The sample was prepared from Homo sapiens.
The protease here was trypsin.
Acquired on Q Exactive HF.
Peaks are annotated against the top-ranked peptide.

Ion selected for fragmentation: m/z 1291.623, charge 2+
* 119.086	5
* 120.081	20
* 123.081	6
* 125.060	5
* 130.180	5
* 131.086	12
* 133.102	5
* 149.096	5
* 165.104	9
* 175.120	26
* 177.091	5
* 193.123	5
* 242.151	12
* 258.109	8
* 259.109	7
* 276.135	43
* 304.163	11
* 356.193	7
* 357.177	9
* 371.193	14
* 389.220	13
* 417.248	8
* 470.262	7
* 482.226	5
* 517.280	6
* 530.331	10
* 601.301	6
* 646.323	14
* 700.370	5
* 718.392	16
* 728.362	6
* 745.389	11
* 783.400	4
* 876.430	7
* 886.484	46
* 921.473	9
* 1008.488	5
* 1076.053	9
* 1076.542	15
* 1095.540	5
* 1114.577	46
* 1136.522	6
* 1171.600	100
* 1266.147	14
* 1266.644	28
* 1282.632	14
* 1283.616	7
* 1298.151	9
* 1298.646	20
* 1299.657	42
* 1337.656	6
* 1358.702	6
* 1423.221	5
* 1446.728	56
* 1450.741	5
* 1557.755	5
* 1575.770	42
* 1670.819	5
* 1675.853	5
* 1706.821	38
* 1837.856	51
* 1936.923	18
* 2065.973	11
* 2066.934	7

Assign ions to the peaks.
ion	m/z
imm. F	120.081
y1	175.120
int. QL	242.151
int. QE	258.109
b2-NH3	259.109
b2	276.135
y2	304.163
int. QEV	357.177
int. LQE	371.193
b3	389.220
y3	417.248
int. LQEV	470.262
b4	517.280
y4	530.331
b5	646.323
y6	718.392
b6-NH3	728.362
b6	745.389
b7	876.430
y8	886.484
y10	1114.577
b9	1136.522
y11	1171.600
y12	1299.657
y13	1446.728
y14-H2O	1557.755
y14	1575.770
y15	1706.821
y16	1837.856
y17	1936.923
y18	2065.973

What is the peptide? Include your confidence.
FQLQEVMMEFQGPMPAGMLIER
Conf.: high, 99%
Lower-ranked matches: none

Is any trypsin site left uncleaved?
Missed sites: 0.

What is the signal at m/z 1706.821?
The peak at m/z 1706.821 comes from y15, that is, the last 15 residues (MEFQGPMPAGMLIER), charge 1+.

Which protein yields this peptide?
Laminin subunit beta-3 (LAMB3, Q13751), residues 114 to 135.

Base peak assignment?
The peak at m/z 1171.600 comes from y11, that is, the last 11 residues (GPMPAGMLIER), charge 1+.